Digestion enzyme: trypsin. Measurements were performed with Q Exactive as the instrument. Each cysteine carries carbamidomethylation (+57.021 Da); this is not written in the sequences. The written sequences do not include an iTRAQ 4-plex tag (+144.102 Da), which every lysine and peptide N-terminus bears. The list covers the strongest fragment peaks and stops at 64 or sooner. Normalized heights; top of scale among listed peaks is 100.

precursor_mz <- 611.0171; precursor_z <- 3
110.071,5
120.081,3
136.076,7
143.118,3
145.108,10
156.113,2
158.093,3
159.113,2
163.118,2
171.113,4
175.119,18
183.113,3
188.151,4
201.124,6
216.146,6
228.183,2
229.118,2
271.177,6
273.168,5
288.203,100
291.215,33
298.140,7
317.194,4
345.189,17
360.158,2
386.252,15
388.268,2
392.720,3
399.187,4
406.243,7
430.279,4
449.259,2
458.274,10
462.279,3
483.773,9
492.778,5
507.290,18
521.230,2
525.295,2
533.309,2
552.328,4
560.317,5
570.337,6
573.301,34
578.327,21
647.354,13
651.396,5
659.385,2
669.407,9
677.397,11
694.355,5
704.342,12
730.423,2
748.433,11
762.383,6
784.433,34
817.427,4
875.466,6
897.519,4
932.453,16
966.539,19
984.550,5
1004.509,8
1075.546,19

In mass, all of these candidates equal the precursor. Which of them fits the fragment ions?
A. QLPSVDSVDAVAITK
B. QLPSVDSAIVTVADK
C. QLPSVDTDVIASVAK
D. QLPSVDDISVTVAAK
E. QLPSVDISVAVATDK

It is E, QLPSVDISVAVATDK. b and y ions matched: 6 for A, 8 for B, 6 for C, 6 for D and 13 for E.

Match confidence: almost certain
Peak labels: int. VA-CO (143.12), intact tag (145.11), int. VA (171.11), int. IS-H2O (183.11), int. IS (201.12), int. DI (229.12), b_1 (273.17), y_1 (291.22), b_2 (386.25), int. PSVD (399.19), y_2 (406.24), y_3 (507.29), b_4-H2O (552.33), y_4-H2O (560.32), b_4 (570.34), y_4 (578.33), b_5-H2O (651.40), y_5-H2O (659.39), b_5 (669.41), y_5 (677.40), y_6-H2O (730.42), y_6 (748.43), b_6 (784.43), b_7 (897.52), b_8-H2O (966.54), b_8 (984.55)